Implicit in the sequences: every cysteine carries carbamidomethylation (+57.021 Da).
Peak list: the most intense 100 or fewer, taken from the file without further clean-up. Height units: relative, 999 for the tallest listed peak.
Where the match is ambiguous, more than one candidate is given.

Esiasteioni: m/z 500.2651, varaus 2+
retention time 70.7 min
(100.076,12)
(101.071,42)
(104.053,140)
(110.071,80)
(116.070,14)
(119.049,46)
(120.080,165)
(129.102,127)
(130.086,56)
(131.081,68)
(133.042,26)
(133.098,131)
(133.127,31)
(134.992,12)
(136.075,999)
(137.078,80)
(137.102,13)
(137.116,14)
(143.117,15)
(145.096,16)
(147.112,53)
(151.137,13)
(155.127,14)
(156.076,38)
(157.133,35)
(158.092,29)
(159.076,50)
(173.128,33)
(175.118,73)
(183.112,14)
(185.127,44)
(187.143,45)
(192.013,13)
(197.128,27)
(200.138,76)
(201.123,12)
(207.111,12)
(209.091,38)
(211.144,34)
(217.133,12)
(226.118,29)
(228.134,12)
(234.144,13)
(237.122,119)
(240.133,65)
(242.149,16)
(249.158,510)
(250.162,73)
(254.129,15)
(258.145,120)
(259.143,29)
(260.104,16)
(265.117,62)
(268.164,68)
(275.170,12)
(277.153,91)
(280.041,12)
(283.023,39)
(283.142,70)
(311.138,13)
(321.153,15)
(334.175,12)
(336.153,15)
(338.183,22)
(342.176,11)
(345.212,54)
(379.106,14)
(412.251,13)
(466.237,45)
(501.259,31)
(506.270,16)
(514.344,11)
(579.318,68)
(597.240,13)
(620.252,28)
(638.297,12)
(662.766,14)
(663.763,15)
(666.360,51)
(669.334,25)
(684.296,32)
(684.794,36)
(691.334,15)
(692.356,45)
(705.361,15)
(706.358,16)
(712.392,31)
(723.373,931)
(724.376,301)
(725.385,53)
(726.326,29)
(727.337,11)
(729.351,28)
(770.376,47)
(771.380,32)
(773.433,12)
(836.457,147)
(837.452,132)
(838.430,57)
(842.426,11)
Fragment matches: 175.118 y1 +R; 338.183 y2 +Y; 466.237 y3 +Q; 579.318 y4 +L; 666.360 y5 +S; 723.373 y6 +G; 836.457 y7 +L; 277.153 b2 +YL; 334.175 b3 +G; 158.092 y1-NH3; 321.153 y2-NH3; 705.361 y6-H2O; 259.143 b2-H2O; 249.158 a2; 173.128 int. SL-CO; 183.112 int. SL-H2O; 201.123 int. SL; 240.133 int. LGS-H2O; 242.149 int. LQ; 258.145 int. LGS; 101.071 immonium Q; 136.075 immonium Y; 137.078 immonium Y isotope; 250.162 a2 isotope; 724.376 y6 isotope; 725.385 y6 2nd isotope
Interpretation: YLGSLQYR [firm, 99%]
Precursor mass error: -2.9 ppm
Matched intensity: 58%
Precursor neutral mass: 998.516 Da

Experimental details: organism=Homo sapiens. Recorded for this sample: material: cultured cells; method: SILAC triplex (light, medium, heavy), Q Exactive HCD DDA; mixed cell types: embryonic stem cells, embryonic stem cell-derived MSC, bone marrow-derived MSC; extract: chromatin-bound protein fraction; fraction: 11. The proteins were cleaved with trypsin. The fragmentation method was HCD.